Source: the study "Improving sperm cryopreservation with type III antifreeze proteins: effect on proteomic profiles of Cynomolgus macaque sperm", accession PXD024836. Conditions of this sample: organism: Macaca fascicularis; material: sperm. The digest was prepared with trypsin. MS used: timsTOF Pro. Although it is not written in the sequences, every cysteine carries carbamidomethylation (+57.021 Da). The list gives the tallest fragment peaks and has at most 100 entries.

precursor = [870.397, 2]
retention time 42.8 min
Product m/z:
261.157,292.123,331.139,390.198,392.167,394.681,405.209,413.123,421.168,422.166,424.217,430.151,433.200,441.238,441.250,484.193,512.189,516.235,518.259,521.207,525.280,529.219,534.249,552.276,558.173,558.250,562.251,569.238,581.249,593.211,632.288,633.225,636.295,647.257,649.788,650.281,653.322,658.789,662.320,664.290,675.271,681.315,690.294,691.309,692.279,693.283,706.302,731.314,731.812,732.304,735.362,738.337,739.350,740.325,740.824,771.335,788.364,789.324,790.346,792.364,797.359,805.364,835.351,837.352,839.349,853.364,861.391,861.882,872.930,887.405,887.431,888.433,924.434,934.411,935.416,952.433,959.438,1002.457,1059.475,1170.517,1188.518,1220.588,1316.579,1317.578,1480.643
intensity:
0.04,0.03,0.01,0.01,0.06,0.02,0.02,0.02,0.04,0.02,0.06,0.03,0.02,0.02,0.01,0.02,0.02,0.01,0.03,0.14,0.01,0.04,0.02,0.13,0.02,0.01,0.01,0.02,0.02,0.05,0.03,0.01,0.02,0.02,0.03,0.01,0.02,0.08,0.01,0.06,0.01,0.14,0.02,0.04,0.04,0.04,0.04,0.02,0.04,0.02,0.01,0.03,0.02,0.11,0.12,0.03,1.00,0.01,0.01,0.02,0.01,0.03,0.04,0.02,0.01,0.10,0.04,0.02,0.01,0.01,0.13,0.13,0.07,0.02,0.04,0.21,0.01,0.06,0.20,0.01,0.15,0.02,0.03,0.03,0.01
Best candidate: FLYQEGDVPGIECGR
Posterior probability: 0.99
Chemical formula: C76H114N20O25S
Cleavages seen: 10 of 14
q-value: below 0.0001
Order not shown by the fragments: F1-L2, G10-I11, C13-R15
Matched peaks: 261.157 [b(2)], 292.123 [int. YQ], 392.167 [y(3)], 394.681 [y(7)^2+], 405.209 [int. LYQ], 421.168 [int. YQE], 424.217 [b(3)], 430.151 [int. QEGD], 521.207 [y(4)], 534.249 [int. LYQE], 552.276 [b(4)], 649.788 [y(12)-H2O^2+], 650.281 [y(12)-NH3^2+], 653.322 [a(5)], 658.789 [y(12)^2+], 664.290 [b(5)-NH3], 681.315 [b(5)], 691.309 [y(6)], 731.314 [y(13)-H2O^2+], 731.812 [y(13)-NH3^2+], 738.337 [b(6)], 740.325 [y(13)^2+], 740.824 [y(13)^2+ isotope], 771.335 [y(7)-NH3], 788.364 [y(7)], 835.351 [b(7)-H2O], 853.364 [b(7)], 861.391 [precursor-H2O^2+], 861.882 [precursor-NH3^2+], 887.431 [y(8)], 888.433 [y(8) isotope], 924.434 [a(8)], 934.411 [b(8)-H2O], 952.433 [b(8)], 1002.457 [y(9)], 1059.475 [y(10)], 1170.517 [y(11)-H2O], 1188.518 [y(11)], 1316.579 [y(12)], 1317.578 [y(12) isotope]